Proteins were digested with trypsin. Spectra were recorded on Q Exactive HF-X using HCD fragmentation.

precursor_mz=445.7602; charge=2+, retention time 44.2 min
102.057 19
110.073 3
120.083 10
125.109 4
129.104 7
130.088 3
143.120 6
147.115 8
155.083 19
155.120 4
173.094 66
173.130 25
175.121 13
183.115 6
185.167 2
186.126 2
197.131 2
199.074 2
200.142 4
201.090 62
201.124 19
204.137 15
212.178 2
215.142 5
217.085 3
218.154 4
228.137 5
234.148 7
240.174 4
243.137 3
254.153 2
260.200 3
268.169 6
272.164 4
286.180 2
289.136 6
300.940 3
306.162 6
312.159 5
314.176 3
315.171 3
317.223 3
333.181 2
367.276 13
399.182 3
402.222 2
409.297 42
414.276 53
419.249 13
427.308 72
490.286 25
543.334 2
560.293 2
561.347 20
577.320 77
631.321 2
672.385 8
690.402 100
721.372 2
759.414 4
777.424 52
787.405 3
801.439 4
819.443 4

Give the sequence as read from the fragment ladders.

The precursor ion at m/z 445.7602 carries charge 2+, so its neutral mass is 889.506 Da.

From a start of water plus a proton (19.018), the y ions read from the C-terminal end:
y1 147.115: +128.097 = K
y2 260.200: +113.085 = L/I
y3 317.223: +57.023 = G
y4 414.276: +97.053 = P
y5 561.347: +147.071 = F
y7 777.424: +216.077 = a gap, perhaps C + L/I, or D + T, or E + S
Taking the last y ion from MH+ leaves 113.09 = L/I

The b series is read from the N-terminus and starts from a proton (1.007):
b2 201.124: +200.117 = a gap, perhaps L/I + S, or T + V
b? 631.321: +430.197 = an unread stretch
From the last b ion up to MH+ less water: 241.18 = a gap, perhaps K + L/I

Between the cleavages of b 201.124 and y 777.424, by the precursor mass: 87.03 = S
Between the cleavages of b 201.124 and y 561.347, by the precursor mass: 129.05 = E

Match: LSEFPGIK, calculated mass 889.491 Da. The steps do not tell L from I, so the letters chosen there are not shown by the ladders.

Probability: 99%
Annotated peaks: y1 at 147.115; y2 at 260.200; y3 at 317.223; y4 at 414.276; y5 at 561.347; y7 at 777.424; b2 at 201.124; b6 at 631.321; y1-H2O at 129.104; y1-NH3 at 130.088; y6-H2O at 672.385; y7-H2O at 759.414; b2-H2O at 183.115; b3-H2O at 312.159; a2 at 173.130; internal PGI at 268.169; immonium E at 102.057; immonium F at 120.083
Further peaks fit a co-eluting peptide: AELSALMR, charge 2, m/z 445.75; its peaks: y1 at 175.121; b2 at 201.090; y2 at 306.162; b3 at 314.176; y3 at 419.249; y4 at 490.286; y5 at 577.320; y6 at 690.402